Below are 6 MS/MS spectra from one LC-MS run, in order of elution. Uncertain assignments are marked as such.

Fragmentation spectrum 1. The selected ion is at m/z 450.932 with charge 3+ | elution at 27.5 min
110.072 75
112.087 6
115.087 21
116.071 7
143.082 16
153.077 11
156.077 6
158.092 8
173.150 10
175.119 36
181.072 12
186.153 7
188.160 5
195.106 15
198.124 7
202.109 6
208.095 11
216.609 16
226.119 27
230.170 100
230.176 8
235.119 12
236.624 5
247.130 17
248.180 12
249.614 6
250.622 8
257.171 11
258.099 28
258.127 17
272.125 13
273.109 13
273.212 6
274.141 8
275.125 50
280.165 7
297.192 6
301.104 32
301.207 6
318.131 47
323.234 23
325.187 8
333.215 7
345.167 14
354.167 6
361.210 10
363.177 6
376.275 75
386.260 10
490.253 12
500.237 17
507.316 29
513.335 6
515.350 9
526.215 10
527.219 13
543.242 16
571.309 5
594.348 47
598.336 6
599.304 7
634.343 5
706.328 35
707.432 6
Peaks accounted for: 175.119: y1; 323.234: y3^2; 361.210: b1; 490.253: b2; 706.328: b4; 158.092: y1-NH3; 515.350: y2-NH3; 333.215: a1; 112.087: imm. R-NH3; 230.170: tag ion
Potential peptides:
- [TMT6plex]-METDIK[TMT6plex]R [0.50]
- [TMT6plex]-MEDTLK[TMT6plex]R [0.30]
- [TMT6plex]-MEESLK[TMT6plex]R [0.10]
- none of these [0.10]
The evidence is split between these peptides.

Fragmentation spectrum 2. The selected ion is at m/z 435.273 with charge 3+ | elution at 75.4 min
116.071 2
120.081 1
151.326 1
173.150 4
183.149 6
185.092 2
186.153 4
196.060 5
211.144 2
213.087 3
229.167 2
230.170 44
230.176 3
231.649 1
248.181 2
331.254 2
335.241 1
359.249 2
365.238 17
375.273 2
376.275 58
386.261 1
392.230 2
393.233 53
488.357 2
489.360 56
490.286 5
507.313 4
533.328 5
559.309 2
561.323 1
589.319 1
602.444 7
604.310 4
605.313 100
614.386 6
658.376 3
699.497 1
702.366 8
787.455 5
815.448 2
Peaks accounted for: 376.275: y1; 489.360: y2; 602.444: y3; 699.497: y4; 393.233: b1; 490.286: b2; 605.313: b3; 702.366: b4; 815.448: b5; 359.249: y1-NH3; 365.238: a1; 787.455: a5; 183.149: int. PL-CO; 185.092: int. PD-CO; 211.144: int. PL; 213.087: int. PD; 230.170: tag ion
Potential peptides:
- [TMT6plex]-YPDPLIK[TMT6plex] [0.99]
Molecular formula: C57[13C]8H104N10[15N]2O15 | Order not fixed by the main ion series: none

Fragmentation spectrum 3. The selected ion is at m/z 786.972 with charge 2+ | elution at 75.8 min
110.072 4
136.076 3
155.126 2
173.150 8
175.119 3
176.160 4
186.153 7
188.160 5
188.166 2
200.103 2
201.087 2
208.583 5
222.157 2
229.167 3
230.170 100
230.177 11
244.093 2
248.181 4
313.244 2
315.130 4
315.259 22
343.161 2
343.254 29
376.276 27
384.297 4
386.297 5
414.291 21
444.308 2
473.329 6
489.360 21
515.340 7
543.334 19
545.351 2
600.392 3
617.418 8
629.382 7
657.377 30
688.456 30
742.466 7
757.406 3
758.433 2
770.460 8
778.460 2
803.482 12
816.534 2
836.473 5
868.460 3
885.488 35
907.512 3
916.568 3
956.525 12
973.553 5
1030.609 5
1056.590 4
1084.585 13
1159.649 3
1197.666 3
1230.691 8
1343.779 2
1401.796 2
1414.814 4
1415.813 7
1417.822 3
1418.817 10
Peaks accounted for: 376.276: y1; 489.360: y2; 617.418: y3; 688.456: y4; 803.482: y5; 916.568: y6; 1030.609: y7; 1159.649: y8; 1230.691: y9; 343.254: b1; 414.291: b2; 543.334: b3; 657.377: b4; 770.460: b5; 885.488: b6; 956.525: b7; 1084.585: b8; 1197.666: b9; 600.392: y3-NH3; 868.460: b6-NH3; 315.259: a1; 386.297: a2; 515.340: a3; 629.382: a4; 742.466: a5; 1056.590: a8; 778.460: prec-NH3^2; 200.103: int. AQ; 201.087: int. AE; 244.093: int. EN; 315.130: int. AEN; 343.161: int. NID; 230.170: tag ion
Potential peptides:
- [TMT6plex]-LAENIDAQLK[TMT6plex] [0.99]
Molecular formula: C64[13C]8H123N15[15N]2O21 | Protein: Nuclear pore glycoprotein p62 (NUP62, P37198) | Location: 436-445 | Order not fixed by the main ion series: none

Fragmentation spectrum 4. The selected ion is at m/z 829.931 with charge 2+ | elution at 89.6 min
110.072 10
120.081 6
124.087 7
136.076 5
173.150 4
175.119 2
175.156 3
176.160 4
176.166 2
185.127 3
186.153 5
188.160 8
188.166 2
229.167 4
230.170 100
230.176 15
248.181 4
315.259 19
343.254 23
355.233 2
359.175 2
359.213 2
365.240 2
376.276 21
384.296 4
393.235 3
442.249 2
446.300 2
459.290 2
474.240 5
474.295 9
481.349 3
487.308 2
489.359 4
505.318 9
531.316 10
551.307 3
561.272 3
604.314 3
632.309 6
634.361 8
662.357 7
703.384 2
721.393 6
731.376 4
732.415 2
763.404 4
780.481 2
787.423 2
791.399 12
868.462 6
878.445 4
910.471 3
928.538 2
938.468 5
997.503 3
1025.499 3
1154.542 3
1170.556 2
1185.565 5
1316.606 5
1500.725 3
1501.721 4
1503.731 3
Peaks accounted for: 376.276: y1; 505.318: y2; 634.361: y3; 721.393: y4; 868.462: y5; 997.503: y6; 1185.565: y8; 1316.606: y9; 343.254: b1; 474.295: b2; 531.316: b3; 662.357: b4; 791.399: b5; 938.468: b6; 1025.499: b7; 1154.542: b8; 487.308: y2-H2O; 703.384: y4-H2O; 315.259: a1; 446.300: a2; 763.404: a5; 910.471: a6; 120.081: imm. F; 230.170: tag ion
Potential peptides:
- [TMT6plex]-IMGMEFSEEK[TMT6plex] [0.99]
Molecular formula: C67[13C]8H121N13[15N]2O22S2 | Protein: Mitogen-activated protein kinase 13 (MAPK13, O15264) | Location: 117-126 | Order not fixed by the main ion series: none

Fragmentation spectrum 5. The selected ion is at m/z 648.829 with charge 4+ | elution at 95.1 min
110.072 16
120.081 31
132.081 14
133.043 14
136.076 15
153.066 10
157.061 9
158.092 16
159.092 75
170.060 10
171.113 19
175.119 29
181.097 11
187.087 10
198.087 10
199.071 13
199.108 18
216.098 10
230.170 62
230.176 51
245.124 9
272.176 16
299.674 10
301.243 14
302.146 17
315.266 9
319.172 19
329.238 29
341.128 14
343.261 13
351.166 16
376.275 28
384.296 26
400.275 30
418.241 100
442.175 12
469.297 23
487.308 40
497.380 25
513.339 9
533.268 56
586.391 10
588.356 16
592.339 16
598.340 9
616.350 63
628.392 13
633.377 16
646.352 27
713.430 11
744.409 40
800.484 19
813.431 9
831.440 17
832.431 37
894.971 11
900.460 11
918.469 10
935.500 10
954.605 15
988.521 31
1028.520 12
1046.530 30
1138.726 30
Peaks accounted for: 175.119: y1; 319.172: y3; 418.241: y4; 533.268: y5; 646.352: y6; 832.431: y7; 988.521: y9; 329.238: b1; 400.275: b2; 487.308: b3; 616.350: b4; 744.409: b5; 831.440: b6; 918.469: b7; 1046.530: b8; 158.092: y1-NH3; 245.124: y2-NH3; 302.146: y3-NH3; 469.297: b3-H2O; 598.340: b4-H2O; 813.431: b6-H2O; 900.460: b7-H2O; 1028.520: b8-H2O; 301.243: a1; 588.356: a4; 171.113: int. PT-CO; 181.097: int. PT-H2O; 198.087: int. QS-H2O; 199.108: int. PT; 216.098: int. QS; 133.043: imm. C(cam); 159.092: imm. W; 230.170: tag ion
Potential peptides:
- [TMT6plex]-VASEQSSQPTC[Carbamidomethyl]TVGVWIDVGSR [0.99]
Molecular formula: C107[13C]4H179N30[15N]O38S | Protein: Cytochrome b-c1 complex subunit 1, mitochondrial (UQCRC1, P31930) | Location: 59-80 | Order not fixed by the main ion series: P9-V13, G14-V15, G20-S21

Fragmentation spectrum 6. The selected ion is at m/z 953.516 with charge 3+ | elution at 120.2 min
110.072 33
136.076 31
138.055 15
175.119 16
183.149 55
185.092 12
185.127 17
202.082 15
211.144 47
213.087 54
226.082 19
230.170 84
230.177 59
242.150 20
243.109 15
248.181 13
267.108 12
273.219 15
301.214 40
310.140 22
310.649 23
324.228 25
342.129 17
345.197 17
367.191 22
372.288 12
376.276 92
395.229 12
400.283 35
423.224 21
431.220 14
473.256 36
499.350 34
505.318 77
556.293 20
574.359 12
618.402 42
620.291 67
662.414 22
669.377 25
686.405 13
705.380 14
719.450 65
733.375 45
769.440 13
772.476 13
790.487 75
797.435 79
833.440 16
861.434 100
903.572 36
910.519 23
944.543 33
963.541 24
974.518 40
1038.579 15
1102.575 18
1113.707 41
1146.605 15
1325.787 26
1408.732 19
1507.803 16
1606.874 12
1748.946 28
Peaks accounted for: 376.276: y1; 505.318: y2; 618.402: y3; 719.450: y4; 790.487: y5; 903.572: y6; 1113.707: y8; 1325.787: y10; 345.197: b1; 473.256: b2; 620.291: b3; 733.375: b4; 861.434: b5; 974.518: b6; 1102.575: b7; 772.476: y5-H2O; 769.440: y12-H2O^2; 556.293: b3-CH4SO; 669.377: b4-CH4SO; 797.435: b5-CH4SO; 910.519: b6-CH4SO; 1038.579: b7-CH4SO; 705.380: a4; 833.440: a5; 183.149: int. PL-CO; 185.092: int. PD-CO; 185.127: int. LA; 202.082: int. NS; 211.144: int. PL; 213.087: int. PD; 242.150: int. LQ; 243.109: int. QN; 310.140: int. PDP; 324.228: int. PLL; 342.129: int. EPD; 423.224: int. PDPL; 230.170: tag ion
Potential peptides:
- [TMT6plex]-DQM[Oxidation]LQIQNSTEPDPLLATLEK[TMT6plex] [0.99]
Molecular formula: C118[13C]8H210N28[15N]2O42S | Protein: Serine/threonine-protein phosphatase 6 regulatory subunit 3 (PPP6R3, Q5H9R7) | Location: 224-244 | Order not fixed by the main ion series: N8-E11, P12-D13, P14-L15

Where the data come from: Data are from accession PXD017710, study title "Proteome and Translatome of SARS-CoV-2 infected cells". Sampled organism(s): Homo sapiens. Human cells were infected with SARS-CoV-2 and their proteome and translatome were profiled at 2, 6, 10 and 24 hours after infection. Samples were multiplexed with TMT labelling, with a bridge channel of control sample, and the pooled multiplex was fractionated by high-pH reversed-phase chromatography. Recorded for this sample: run type: fraction series; material: cells; fraction: 4. Protein cleavage by trypsin. Spectra were acquired by HCD fragmentation; the instrument was Q Exactive HF.